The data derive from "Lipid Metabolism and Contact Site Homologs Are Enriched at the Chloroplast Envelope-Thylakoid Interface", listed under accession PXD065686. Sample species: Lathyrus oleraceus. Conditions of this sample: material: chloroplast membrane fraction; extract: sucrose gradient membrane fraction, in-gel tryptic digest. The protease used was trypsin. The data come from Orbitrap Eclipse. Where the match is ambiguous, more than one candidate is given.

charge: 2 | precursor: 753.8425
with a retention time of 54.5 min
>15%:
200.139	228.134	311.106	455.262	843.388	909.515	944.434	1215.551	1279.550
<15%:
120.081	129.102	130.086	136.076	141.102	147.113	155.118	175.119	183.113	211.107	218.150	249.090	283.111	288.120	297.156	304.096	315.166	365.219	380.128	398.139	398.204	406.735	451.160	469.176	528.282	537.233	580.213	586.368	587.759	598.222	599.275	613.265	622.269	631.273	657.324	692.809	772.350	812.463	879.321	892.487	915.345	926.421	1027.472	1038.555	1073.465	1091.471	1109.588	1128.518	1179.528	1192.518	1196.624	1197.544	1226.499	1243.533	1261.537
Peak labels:
120.081,F immonium
129.102,y(1)-H2O
130.086,y(1)-NH3
136.076,Y immonium
147.113,y(1)
200.139,a(2)
211.107,b(2)-NH3
218.150,y(2)
228.134,b(2)
249.090,int. TM(+15.99)
288.120,int. TAD
297.156,b(3)-H2O
315.166,b(3)
365.219,y(3)
398.204,b(4)-H2O
528.282,y(4)
537.233,y(9)-H2O^2
587.759,y(10)-H2O^2
631.273,y(11)-H2O^2
657.324,y(5)
772.350,y(6)
843.388,y(7)
926.421,y(8)-H2O
944.434,y(8)
1027.472,y(9)-CH4SO
1073.465,y(9)-H2O
1091.471,y(9)
1128.518,y(10)-CH4SO
1192.518,y(10)
1215.551,y(11)-CH4SO
1261.537,y(11)-H2O
1279.550,y(11)
Matches:
1) NISTM(+15.99)TADEYFAK - 99%
Modifications: oxidation on M5; Chemical formula: C65H99N15O24S; Theoretical neutral mass: 1505.6708 Da; Mass error: -0.2 ppm; Share of listed intensity explained: 61%; Bond coverage: 11 of 12; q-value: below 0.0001; From protein: ATP synthase subunit d, mitochondrial (KIW84_065019, A0A9D4WBT4); Neutral mass: 1505.670 Da; Residues the ladder does not order: N1-I2